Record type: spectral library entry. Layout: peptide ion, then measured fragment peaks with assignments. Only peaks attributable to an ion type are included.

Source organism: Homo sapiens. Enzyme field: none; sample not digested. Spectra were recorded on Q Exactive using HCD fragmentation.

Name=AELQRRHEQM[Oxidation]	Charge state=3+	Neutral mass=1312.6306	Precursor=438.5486
# mass/charge	RelativeIntensity	annotation
101.071	0.06	imm. Q
102.055	0.48	imm. E
110.072	0.21	imm. H
166.053	0.54	y1
173.092	0.91	a2
201.087	0.44	b2
277.085	0.10	y2-NH3
417.218	0.50	parent-CH4SO+++
432.876	0.46	parent-NH3+++
446.248	0.26	b7++
468.742	0.05	y7-CH4SO++
500.742	0.12	y7++
510.772	0.65	b8++
525.285	0.77	y8-CH4SO++
548.277	0.10	y8-H2O++
548.770	0.45	y8-NH3++
557.284	1.00	y8++
566.288	0.12	b9-NH3++
574.799	0.81	b9++
589.805	0.50	y9-CH4SO++
612.797	0.16	y9-H2O++
613.295	0.24	y9-NH3++
621.803	0.57	y9++
//
Match confidence: 0.90

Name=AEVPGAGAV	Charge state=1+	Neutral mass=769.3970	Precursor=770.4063
# mass/charge	RelativeIntensity	annotation
70.066	0.01	imm. P
72.082	0.01	imm. V
201.087	0.03	b2
226.119	0.05	int(PGA)
257.125	0.01	int(GAGA)
283.140	0.04	int(PGAG)
300.155	0.03	b3
317.181	0.01	y4
354.177	0.14	int(PGAGA)
454.232	0.01	b5
471.257	1.00	y6
497.272	0.01	a6
525.267	0.05	b6
570.324	0.08	y7
582.289	0.02	b7
625.329	0.01	a8
653.323	0.06	b8
//
Match confidence: 0.99